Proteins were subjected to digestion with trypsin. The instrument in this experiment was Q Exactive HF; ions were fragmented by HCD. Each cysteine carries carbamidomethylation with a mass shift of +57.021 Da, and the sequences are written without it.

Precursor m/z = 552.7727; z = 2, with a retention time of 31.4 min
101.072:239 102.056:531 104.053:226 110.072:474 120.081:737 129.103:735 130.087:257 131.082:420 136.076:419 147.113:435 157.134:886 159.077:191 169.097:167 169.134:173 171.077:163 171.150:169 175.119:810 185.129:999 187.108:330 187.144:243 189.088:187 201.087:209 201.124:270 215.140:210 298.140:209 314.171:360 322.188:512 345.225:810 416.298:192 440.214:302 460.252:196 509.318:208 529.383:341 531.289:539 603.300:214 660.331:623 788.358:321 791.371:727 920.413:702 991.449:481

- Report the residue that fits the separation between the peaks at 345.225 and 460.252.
  gap=115.027; residue=aspartate (D); residue mass=115.027

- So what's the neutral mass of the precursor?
  The m/z less the proton mass (1.00728), all multiplied by 2, is 1103.531 Da.

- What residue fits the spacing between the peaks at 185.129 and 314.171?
  The match is glutamate (E): gap 129.042, residue mass 129.043.

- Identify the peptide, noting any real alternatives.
  IAEMEADGLR, probability 99%

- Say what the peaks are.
  102.06 E immonium, 104.05 M immonium, 157.13 a2, 175.12 y1, 185.13 b2, 201.09 internal AE, 314.17 b3, 345.23 y3, 460.25 y4, 531.29 y5, 660.33 y6, 791.37 y7, 920.41 y8, 991.45 y9

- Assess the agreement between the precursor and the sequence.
  The theoretical m/z is 552.7713, which gives an error of +2.5 ppm.

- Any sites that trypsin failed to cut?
  There are none.